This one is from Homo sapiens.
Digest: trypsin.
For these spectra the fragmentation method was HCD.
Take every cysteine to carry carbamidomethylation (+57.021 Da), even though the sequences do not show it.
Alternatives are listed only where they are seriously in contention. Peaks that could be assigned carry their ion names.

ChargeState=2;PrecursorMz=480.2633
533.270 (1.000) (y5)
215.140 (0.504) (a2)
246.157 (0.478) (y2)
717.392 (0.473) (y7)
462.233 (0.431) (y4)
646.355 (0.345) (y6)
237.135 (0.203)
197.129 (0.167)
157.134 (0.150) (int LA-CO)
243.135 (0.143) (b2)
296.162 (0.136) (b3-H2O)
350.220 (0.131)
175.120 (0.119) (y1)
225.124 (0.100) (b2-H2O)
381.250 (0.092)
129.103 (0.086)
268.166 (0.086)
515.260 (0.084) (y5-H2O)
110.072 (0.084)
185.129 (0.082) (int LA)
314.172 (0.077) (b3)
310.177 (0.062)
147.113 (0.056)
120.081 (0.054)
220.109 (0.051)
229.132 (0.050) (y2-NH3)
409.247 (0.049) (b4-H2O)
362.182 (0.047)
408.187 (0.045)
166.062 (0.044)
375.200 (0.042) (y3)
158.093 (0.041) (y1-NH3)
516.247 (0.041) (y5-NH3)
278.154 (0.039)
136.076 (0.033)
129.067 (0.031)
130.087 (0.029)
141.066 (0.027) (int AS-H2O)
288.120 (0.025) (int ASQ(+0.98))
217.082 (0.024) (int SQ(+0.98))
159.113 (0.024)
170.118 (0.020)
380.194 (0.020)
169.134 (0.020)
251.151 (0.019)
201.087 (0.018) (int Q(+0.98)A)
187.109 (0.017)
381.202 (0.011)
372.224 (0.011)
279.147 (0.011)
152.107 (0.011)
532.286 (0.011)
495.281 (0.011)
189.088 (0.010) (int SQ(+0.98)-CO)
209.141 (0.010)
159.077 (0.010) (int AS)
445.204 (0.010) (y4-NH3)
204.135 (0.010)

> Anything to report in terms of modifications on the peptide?
Yes, deamidation on Q7.

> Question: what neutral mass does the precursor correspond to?
The value is 958.512 Da, the product of (m/z − 1.00728) and 2.

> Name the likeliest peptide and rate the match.
ELALASQ(+0.98)AR, probability 0.99

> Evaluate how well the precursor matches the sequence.
m/z calculated: 480.2615. Resulting error: +3.8 ppm.